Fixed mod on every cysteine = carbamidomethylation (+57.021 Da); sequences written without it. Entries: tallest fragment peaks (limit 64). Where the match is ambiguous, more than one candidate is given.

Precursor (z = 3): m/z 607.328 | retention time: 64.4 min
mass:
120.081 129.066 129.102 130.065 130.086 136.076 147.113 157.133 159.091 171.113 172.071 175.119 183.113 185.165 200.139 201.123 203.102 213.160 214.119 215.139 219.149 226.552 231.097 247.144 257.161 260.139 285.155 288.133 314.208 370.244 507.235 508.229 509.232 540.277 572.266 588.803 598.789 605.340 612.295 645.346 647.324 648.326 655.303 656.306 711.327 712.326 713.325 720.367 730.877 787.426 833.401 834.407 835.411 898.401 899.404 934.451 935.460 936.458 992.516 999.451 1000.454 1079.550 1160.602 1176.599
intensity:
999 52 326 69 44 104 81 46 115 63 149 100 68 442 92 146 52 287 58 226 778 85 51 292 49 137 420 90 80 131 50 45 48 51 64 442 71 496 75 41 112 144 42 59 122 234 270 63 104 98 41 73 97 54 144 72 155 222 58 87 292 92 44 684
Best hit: FVIGNIPSGSKDPYGLR
ID confidence: low
Alternative assignments: FVIGNLPSGSKDPYGLR, low
Mass alone cannot separate the I and L versions.
Precursor neutral mass: 1818.962 Da
Ion assignments under the best match: 120.081 imm F; 219.149 a2; 1176.599 y11; 605.340 y5; 185.165 internal-VI-CO; 588.803 y11(2+); 285.155 internal-IGN; 247.144 b2; 213.160 internal-VI; 172.071 internal-GN; 136.076 imm Y; 730.877 y14(2+); 175.119 y1; 787.426 y15(2+); 1079.550 y10; 572.266 internal-PSGSKD; 171.113 internal-IG; 720.367 y6; 992.516 y9; 540.277 y10(2+); 645.346 y12(2+)

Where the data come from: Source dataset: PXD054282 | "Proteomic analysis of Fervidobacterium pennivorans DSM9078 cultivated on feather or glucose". The sample originates from Fervidobacterium pennivorans DSM 9078. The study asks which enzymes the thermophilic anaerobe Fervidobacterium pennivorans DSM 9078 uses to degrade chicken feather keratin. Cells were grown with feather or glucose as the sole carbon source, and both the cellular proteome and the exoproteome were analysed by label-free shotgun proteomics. Proteins were digested with trypsin. Instrument for these spectra: Orbitrap Exploris 480.